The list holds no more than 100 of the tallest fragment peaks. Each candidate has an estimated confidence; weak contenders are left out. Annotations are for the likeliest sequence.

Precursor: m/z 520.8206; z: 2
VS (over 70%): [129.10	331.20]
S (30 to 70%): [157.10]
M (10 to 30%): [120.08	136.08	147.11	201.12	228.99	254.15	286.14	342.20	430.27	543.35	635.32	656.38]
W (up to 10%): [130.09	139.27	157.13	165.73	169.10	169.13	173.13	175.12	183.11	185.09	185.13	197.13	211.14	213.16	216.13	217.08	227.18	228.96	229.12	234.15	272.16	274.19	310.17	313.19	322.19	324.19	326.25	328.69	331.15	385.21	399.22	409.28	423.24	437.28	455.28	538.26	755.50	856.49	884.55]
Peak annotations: 147.11 (y1+ +K); 234.15 (y2+ +S); 331.20 (y3+ +P); 430.27 (y4+ +V); 543.35 (y5+ +L); 755.50 (y7+ +VL); 884.55 (y8+ +E); 157.10 (b2+ +GV); 286.14 (b3+ +E); 385.21 (b4+ +V); 130.09 (y1-NH3+); 216.13 (y2-H2O+); 313.19 (y3-H2O+); 129.10 (a2+); 169.13 (int VP-CO); 185.09 (int PS); 197.13 (int VP); 201.12 (int VE-CO); 213.16 (int VL); 227.18 (int LL); 229.12 (int VE); 324.19 (int EVL-H2O); 326.25 (int VLL); 342.20 (int EVL); 455.28 (int EVLL)
Top candidate: GVEVLLVPSK (99%)
Mods: none; Formula: C48H85N11O14; Monoisotopic mass: 1039.6277 Da; Error: -1.1 ppm; Share of listed intensity explained: 68%; Cleavages seen: 8 of 9; Observed mass: 1039.627 Da; Residues whose order the peaks leave open: G1-V2

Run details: For digestion, trypsin was used. Instrument used: Orbitrap Exploris 480. Fragmentation used: HCD.